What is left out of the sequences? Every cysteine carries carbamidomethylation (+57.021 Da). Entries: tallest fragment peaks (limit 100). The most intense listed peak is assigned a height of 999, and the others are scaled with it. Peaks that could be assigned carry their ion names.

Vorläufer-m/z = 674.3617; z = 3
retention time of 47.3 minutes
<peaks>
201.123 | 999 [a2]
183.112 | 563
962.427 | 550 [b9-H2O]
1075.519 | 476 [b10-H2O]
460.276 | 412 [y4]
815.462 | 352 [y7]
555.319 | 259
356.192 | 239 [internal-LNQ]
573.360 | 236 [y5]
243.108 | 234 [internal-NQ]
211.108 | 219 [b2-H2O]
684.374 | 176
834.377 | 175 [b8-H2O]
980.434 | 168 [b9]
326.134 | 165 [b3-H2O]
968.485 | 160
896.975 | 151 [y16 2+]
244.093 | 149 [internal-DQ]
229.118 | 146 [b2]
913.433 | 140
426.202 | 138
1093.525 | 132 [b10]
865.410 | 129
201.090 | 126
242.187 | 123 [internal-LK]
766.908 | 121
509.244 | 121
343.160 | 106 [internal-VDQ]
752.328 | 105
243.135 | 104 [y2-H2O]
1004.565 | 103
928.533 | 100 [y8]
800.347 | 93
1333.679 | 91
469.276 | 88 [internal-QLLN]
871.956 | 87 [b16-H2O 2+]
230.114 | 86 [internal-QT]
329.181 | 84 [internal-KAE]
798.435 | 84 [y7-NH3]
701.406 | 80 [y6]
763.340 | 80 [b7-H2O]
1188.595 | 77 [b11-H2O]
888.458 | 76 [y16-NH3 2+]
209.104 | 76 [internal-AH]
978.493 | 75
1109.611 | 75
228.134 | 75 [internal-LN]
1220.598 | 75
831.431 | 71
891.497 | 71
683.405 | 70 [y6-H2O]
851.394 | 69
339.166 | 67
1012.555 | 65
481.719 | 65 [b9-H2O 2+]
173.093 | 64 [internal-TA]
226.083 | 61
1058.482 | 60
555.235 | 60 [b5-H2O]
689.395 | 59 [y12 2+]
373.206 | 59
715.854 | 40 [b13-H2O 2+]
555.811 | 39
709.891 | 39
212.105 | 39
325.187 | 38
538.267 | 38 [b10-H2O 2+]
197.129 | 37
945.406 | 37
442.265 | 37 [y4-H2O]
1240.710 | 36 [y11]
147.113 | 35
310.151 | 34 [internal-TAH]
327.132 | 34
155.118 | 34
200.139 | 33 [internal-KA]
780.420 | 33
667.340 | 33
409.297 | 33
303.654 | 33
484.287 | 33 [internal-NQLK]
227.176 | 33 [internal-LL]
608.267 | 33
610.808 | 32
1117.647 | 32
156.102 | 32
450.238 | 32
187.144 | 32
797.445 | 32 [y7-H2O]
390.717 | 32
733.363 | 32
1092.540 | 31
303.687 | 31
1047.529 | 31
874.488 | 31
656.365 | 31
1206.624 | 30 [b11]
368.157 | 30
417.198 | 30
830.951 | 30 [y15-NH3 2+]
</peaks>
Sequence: EVDQTAHAQLLNQLKAEL
Assignment confidence: 0.99
PTMs: none; Intensity explained: 63%; Bond coverage: 9 of 17; Observed mass: 2020.063 Da

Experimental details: The material is from Burkholderia sp. H5.7(2011). The sample: strain: SRS-46; genome: SAMN08567954; material: cells; treatment: untreated (no uranium); dose: 0 µM uranium; time: 1 day; medium: 4 M medium with 0.04% yeast extract. enzyme=trypsin. Instrument = Q Exactive.